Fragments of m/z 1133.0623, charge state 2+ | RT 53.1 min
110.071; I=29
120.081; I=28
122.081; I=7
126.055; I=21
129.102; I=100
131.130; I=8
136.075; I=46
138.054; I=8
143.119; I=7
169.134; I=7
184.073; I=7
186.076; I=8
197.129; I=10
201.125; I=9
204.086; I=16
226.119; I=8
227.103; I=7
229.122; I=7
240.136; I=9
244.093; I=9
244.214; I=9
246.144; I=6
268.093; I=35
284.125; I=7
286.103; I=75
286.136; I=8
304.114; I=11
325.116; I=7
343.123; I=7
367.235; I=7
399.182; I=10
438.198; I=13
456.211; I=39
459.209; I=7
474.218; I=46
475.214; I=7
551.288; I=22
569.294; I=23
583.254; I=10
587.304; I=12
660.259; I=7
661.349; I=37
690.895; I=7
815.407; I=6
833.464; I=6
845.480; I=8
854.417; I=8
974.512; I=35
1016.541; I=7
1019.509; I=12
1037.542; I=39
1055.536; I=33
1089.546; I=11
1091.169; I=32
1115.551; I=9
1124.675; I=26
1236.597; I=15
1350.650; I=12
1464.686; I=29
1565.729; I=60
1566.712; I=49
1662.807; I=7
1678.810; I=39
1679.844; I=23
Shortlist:
1) DSTIGIITNNFDEALRMQNI | 99%
Formula: C96H157N27O34S | Error: -0.3 ppm | Cleavages seen: 12 of 19 | Order not fixed by the main ion series: D1-T3, I4-G5, A14-L15, R16-Q18, N19-I20
Assigned peaks:
110.071; I=29 "?"
120.081; I=28 "imm. F"
122.081; I=7 "?"
126.055; I=21 "?"
129.102; I=100 "?"
131.130; I=8 "?"
136.075; I=46 "?"
138.054; I=8 "?"
143.119; I=7 "?"
169.134; I=7 "?"
184.073; I=7 "?"
186.076; I=8 "?"
197.129; I=10 "?"
201.125; I=9 "?"
204.086; I=16 "?"
226.119; I=8 "?"
227.103; I=7 "?"
229.122; I=7 "y(2)-NH3"
240.136; I=9 "?"
244.093; I=9 "?"
244.214; I=9 "?"
246.144; I=6 "y(2)"
268.093; I=35 "?"
284.125; I=7 "?"
286.103; I=75 "b(3)-H2O"
286.136; I=8 "?"
304.114; I=11 "b(3)"
325.116; I=7 "?"
343.123; I=7 "?"
367.235; I=7 "?"
399.182; I=10 "b(4)-H2O"
438.198; I=13 "?"
456.211; I=39 "b(5)-H2O"
459.209; I=7 "?"
474.218; I=46 "b(5)"
475.214; I=7 "?"
551.288; I=22 "?"
569.294; I=23 "b(6)-H2O"
583.254; I=10 "?"
587.304; I=12 "b(6)"
660.259; I=7 "?"
661.349; I=37 "y(5)"
690.895; I=7 "?"
815.407; I=6 "?"
833.464; I=6 "?"
845.480; I=8 "y(7)"
854.417; I=8 "?"
974.512; I=35 "y(8)"
1016.541; I=7 "?"
1019.509; I=12 "?"
1037.542; I=39 "?"
1055.536; I=33 "?"
1089.546; I=11 "y(9)"
1091.169; I=32 "?"
1115.551; I=9 "?"
1124.675; I=26 "?"
1236.597; I=15 "y(10)"
1350.650; I=12 "y(11)"
1464.686; I=29 "y(12)"
1565.729; I=60 "y(13)"
1566.712; I=49 "?"
1662.807; I=7 "?"
1678.810; I=39 "y(14)"
1679.844; I=23 "?"

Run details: The analysed material came from Diaphorina citri. The spectra come from peptides that were not subjected to protease digestion. Which instrument? Orbitrap Fusion Lumos.